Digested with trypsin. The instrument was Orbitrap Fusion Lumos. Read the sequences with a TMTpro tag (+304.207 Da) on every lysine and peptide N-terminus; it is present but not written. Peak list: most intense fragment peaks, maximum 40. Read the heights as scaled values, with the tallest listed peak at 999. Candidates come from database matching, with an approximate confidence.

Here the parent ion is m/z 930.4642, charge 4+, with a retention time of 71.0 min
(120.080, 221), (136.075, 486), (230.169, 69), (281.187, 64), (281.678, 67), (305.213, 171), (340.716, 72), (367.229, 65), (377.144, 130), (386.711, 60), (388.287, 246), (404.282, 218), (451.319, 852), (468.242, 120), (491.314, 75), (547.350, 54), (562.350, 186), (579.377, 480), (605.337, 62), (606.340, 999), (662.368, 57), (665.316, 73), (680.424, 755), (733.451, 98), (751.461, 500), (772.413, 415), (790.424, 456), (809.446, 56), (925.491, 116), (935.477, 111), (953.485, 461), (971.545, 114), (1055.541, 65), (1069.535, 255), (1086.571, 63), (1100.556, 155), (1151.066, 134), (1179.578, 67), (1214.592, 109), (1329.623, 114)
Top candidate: VSDPSYFNDFDNKYGSSTDGYATQK
How sure: high, 99%
Not ruled out: n/a
Modifications: only the fixed ones
Precursor error: +0.6 ppm
Bonds covered: 17 of 24
Residues whose order the peaks leave open: P4-S5, F10-K13, S16-T18, G20-Y21
Peak identities: 120.080 imm(F); 136.075 imm(Y); 281.678 y2-NH3²⁺; 305.213 intact tag; 340.716 y3²⁺; 367.229 y4-H2O²⁺; 377.144 FND internal; 404.282 b1; 451.319 y1; 491.314 b2; 547.350 NK internal; 562.350 y2-NH3; 579.377 y2; 606.340 b3; 680.424 y3; 733.451 y4-H2O; 751.461 y4; 772.413 b5-H2O; 790.424 b5; 809.446 FDNK internal; 925.491 a6; 935.477 b6-H2O; 953.485 b6; 971.545 y6; 1069.535 b13²⁺; 1086.571 y7; 1100.556 b7; 1151.066 b14²⁺; 1179.578 b15²⁺; 1214.592 b8; 1329.623 b9